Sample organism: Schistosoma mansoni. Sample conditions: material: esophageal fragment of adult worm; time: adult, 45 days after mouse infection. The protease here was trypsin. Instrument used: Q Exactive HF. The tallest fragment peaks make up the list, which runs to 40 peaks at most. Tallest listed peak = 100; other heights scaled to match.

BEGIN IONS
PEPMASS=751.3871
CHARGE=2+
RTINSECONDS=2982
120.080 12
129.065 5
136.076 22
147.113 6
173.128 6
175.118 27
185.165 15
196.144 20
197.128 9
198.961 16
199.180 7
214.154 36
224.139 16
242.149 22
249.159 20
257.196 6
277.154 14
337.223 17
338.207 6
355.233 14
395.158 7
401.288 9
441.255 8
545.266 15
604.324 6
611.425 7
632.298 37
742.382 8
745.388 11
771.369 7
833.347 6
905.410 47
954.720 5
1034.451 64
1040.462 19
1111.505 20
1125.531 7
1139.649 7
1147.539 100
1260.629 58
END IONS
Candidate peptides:
* QIIIEC(cam)ISPSGER (almost certain)
Molecular formula: C63H108N18O22S
Theoretical neutral mass: 1500.7606 Da
Mass error: -0.7 ppm
Cleavages seen: 8 of 12
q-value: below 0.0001
Observed mass: 1500.760 Da
Order taken from the database: Q1-I2, P9-E12
Peak assignments:
* 175.118 = y1
* 545.266 = y5
* 632.298 = y6
* 745.388 = y7
* 905.410 = y8
* 1034.451 = y9
* 1147.539 = y10
* 1260.629 = y11
* 242.149 = b2
* 355.233 = b3
* 224.139 = b2-H2O
* 337.223 = b3-H2O
* 338.207 = b3-NH3
* 214.154 = a2
* 742.382 = prec-H2O++